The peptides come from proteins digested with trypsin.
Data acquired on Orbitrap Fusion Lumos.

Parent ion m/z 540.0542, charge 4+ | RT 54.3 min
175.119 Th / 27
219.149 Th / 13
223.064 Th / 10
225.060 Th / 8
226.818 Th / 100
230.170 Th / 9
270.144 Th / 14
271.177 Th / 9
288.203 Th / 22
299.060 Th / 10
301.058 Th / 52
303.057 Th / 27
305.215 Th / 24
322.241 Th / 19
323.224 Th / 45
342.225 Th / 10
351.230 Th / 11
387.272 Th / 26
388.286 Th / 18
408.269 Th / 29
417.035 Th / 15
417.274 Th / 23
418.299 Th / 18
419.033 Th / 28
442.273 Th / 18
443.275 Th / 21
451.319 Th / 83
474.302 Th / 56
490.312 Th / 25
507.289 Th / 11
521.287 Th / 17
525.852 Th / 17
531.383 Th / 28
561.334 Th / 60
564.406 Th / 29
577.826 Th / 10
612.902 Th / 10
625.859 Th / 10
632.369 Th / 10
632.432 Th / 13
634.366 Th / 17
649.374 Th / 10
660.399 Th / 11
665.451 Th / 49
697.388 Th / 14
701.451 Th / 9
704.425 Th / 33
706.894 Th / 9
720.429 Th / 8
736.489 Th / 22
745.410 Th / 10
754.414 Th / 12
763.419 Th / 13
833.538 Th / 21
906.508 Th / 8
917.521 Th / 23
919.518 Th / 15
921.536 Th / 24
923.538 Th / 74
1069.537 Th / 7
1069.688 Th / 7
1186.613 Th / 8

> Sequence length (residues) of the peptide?
Residue count: 18.

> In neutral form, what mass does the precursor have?
Computed: 2156.188 Da. Method: (m/z − 1.00728) × 4.

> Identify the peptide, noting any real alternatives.
[TMTpro]-NPSISTHLLGSNASSVIR, 99%

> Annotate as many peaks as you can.
  175.119 y1
  271.177 y2-NH3
  288.203 y2
  305.215 cleaved tag
  387.272 y3
  474.302 y4
  521.287 b7^2
  561.334 y5
  577.826 b8^2
  625.859 b9-NH3^2
  632.369 y6
  634.366 b9^2
  697.388 b11-H2O^2
  754.414 b12-H2O^2
  763.419 b12^2

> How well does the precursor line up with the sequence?
We calculate m/z 540.0541, so the error is +0.1 ppm.

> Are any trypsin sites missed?
Zero.

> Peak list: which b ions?
b7, b8, b9 and b12.

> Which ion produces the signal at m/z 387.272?
mz=387.272; ion=y3; description=the last 3 residues (VIR), charge 1+